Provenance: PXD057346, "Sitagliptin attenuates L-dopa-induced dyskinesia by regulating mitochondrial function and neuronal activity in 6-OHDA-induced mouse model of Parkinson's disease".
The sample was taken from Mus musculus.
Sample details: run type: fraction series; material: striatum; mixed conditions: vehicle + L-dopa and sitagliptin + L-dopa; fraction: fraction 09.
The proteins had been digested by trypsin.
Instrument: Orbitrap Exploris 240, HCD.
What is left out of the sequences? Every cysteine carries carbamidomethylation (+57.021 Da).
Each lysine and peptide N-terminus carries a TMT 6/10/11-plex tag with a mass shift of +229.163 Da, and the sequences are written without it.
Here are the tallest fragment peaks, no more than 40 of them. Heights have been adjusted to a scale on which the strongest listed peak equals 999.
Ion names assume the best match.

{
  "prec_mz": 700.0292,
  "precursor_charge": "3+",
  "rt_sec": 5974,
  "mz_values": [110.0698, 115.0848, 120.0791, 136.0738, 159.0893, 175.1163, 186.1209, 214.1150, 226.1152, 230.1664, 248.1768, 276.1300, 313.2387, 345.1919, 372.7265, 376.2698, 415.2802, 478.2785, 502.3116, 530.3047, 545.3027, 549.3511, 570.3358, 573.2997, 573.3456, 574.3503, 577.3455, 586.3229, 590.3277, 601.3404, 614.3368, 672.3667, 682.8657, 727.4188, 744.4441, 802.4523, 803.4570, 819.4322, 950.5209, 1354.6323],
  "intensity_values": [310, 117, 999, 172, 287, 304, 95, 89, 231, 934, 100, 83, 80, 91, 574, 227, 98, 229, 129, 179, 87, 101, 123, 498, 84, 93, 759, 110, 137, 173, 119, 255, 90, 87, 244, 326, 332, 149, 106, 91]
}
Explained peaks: {"120.0791": "immonium F", "159.0893": "immonium W", "175.1163": "y1", "230.1664": "intact tag", "345.1919": "b1", "372.7265": "y4++", "545.3027": "a3", "570.3358": "DPK internal", "573.2997": "b3", "672.3667": "b4", "727.4188": "y4-NH3", "744.4441": "y4", "819.4322": "b5", "1354.6323": "b9"}
Top candidate: DLDVFFSWDPKDR [0.99]
Molecular formula: C92[13C]8H146N20[15N]2O27; Precursor error: -13.3 ppm; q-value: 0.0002; Protein: N-alpha-acetyltransferase 25, NatB auxiliary subunit (Naa25, Q8BWZ3); Precursor neutral mass: 2097.066 Da; Residues the ladder does not order: L2-D3, F6-D9, P10-D12